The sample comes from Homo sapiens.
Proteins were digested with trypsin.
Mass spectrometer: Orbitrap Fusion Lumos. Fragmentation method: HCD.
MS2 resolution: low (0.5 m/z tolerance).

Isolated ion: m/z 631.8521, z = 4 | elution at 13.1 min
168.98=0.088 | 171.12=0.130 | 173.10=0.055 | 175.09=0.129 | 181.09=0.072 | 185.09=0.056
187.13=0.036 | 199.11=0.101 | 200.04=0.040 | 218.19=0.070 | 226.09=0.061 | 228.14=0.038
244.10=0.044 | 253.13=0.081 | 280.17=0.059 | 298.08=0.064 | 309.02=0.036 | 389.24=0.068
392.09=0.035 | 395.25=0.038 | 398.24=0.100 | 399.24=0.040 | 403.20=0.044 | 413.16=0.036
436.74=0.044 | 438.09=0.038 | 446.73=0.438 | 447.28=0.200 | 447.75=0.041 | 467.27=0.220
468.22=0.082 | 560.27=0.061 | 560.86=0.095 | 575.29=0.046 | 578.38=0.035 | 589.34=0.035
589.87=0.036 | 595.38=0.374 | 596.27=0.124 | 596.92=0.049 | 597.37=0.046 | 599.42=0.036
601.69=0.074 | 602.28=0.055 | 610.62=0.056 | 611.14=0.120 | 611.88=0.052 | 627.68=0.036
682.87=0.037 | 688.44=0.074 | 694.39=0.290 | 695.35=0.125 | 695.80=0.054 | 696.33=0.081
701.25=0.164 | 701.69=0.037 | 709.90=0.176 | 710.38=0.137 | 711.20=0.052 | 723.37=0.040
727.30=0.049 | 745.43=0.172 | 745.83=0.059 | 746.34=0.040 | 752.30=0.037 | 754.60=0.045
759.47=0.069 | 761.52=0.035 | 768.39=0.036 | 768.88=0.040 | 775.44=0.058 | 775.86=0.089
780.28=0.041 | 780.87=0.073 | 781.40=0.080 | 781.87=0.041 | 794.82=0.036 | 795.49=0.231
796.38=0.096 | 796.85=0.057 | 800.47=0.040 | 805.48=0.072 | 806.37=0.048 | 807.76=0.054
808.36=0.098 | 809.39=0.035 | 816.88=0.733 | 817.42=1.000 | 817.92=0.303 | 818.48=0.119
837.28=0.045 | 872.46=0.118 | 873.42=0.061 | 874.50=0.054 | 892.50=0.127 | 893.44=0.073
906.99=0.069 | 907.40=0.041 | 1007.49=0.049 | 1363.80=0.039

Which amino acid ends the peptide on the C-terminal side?
Arginine, symbol R.

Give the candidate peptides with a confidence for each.
  LRKLERPPETPTVDPTVKYER: 0.99

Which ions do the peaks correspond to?
b(14) 2+ (817.42), y(7) 2+ (446.73), y(4) (595.38), y(5) (694.39), y(6) (795.49), y(3) (467.27), b(12) 2+ or y(18) 3+ (709.90), y(1) (175.09), y(7) (892.50), y(5) 13C (695.35), y(4) 13C (596.27), b(10) 2+ or b(16) 3+ (611.14), b(3) or y(6) 2+ (398.24), y(6) 13C (796.38), y(3) 13C (468.22), b(2)-NH3 (253.13)

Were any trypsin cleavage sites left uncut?
n = 3; after R2, K3 and K18.